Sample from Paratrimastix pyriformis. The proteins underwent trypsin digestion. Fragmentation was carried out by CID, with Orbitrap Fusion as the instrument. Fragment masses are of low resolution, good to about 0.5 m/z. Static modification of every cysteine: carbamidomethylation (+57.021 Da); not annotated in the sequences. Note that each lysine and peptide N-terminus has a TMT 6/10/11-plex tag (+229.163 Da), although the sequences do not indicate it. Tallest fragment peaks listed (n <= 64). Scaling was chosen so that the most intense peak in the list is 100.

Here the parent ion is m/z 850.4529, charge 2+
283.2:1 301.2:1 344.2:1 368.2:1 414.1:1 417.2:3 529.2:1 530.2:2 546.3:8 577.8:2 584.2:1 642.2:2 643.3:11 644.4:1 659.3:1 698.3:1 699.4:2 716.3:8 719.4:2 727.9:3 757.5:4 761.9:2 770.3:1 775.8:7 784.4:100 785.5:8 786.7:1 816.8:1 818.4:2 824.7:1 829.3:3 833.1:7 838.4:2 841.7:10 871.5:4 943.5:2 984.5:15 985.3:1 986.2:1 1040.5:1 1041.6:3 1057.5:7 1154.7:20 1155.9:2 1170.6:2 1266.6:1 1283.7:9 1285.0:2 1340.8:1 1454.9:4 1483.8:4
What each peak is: 417.2 y4, 546.3 y5 +E, 716.3 y7 +GI, 829.3 y8 +L, 943.5 y9 +N, 1057.5 y10 +N, 530.2 b2 +NW, 643.3 b3 +I, 757.5 b4 +N, 871.5 b5 +N, 984.5 b6 +L, 1041.6 b7 +G, 1154.7 b8 +I, 1283.7 b9 +E, 1454.9 b11 +GN, 841.7 precursor-18^2, 644.4 b3 isotope, 1155.9 b8 isotope
Possible peptides:
1) NWINNLGIEGNIN	very strong, 99%
PTMs: only the fixed ones | Error: +1.2 ppm | Cleavages seen: 9 of 12 | Protein: Actin binding protein (PAPYR_5280, A0ABQ8UHQ0) | Residues: 307-319 | Measured neutral mass: 1698.891 Da | Peptide ends: one end was not made by the enzyme | Residues whose order the peaks leave open: N1-W2, G10-N11, I12-N13